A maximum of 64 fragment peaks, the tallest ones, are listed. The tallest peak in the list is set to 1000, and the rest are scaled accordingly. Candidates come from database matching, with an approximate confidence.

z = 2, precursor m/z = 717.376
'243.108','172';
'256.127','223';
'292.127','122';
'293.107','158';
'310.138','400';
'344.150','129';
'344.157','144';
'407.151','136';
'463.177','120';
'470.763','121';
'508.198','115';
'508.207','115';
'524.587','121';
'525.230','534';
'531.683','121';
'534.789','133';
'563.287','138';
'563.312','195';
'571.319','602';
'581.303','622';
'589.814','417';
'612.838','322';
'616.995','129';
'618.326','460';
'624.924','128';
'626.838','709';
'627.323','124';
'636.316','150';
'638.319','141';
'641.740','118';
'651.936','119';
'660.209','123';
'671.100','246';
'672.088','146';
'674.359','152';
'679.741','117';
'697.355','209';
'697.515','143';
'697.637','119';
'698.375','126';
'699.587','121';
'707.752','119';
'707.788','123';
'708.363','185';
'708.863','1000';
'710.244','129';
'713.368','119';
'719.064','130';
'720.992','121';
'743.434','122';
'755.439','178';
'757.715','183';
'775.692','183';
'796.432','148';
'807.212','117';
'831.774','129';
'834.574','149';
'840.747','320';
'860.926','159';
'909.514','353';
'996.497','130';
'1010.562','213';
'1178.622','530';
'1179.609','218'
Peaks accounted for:
y2 +QY 310.14
y4 +TN 525.23
y5 +I 638.32
y10 1178.62
y10 2+ 589.81
b3 +SPA 256.13
b7 697.36
b8 +V 796.43
b9 +I 909.51
b10 +T 1010.56
b12 2+ +NQ 626.84
y2-H2O 292.13
y3-NH3 407.15
y4-NH3 508.21
y10-NH3 2+ 581.30
b12-NH3 2+ 618.33
precursor-H2O 2+ 708.36
precursor-NH3 2+ 708.86
internal NQ 243.11
internal TNQ 344.16
Plausible peptides:
1. SPAPSTRVITNQY, 0.99
Mods: none | Formula: C62H100N18O21 | Calculated mass: 1432.7310 Da | Source protein: PDZ and LIM domain protein 1 (Pdlim1, O70400)

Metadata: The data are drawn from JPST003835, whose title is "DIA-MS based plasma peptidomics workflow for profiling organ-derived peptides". The material is from Mus musculus. Sample conditions: material: kidney; extract: endogenous peptide extract. The peptides were not produced by a protease digestion step. Instrument = timsTOF HT.